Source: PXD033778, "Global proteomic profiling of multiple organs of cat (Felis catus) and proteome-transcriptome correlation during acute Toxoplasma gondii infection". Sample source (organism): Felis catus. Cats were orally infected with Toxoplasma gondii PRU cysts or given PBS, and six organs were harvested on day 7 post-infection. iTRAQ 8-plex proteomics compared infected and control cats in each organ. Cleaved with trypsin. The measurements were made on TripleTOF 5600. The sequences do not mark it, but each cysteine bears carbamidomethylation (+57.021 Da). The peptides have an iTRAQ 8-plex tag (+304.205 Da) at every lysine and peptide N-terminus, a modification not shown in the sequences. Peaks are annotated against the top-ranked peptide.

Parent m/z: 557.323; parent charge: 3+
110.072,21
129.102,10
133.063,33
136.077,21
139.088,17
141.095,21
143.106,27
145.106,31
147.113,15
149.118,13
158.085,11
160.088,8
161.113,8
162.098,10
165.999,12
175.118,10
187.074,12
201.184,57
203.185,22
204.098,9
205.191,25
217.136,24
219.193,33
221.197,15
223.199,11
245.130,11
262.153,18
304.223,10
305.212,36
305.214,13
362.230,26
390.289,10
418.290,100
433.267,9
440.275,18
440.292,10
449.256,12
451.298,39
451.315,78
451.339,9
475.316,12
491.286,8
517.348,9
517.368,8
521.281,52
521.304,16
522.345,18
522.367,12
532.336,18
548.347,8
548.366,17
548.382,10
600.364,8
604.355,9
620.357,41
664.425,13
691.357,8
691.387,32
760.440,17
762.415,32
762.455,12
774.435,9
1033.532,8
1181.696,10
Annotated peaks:
y1 +K 451.315
y4 +GGV 664.425
b2 +TD 521.281
b3 +V 620.357
b4 +A 691.387
b5 +A 762.415
tag ion 305.212
Possible peptides:
1. TDVAAPFGGVK - 0.99
Elemental formula: C62[13C]14H124N18[15N]2O21 | Share of listed intensity explained: 22% | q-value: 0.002 | Protein: 10-formyltetrahydrofolate dehydrogenase (ALDH1L2, A0ABI7ZKR1) | Taxon: Felis catus | Residues whose order the peaks leave open: T1-D2, P6-F7, G8-V10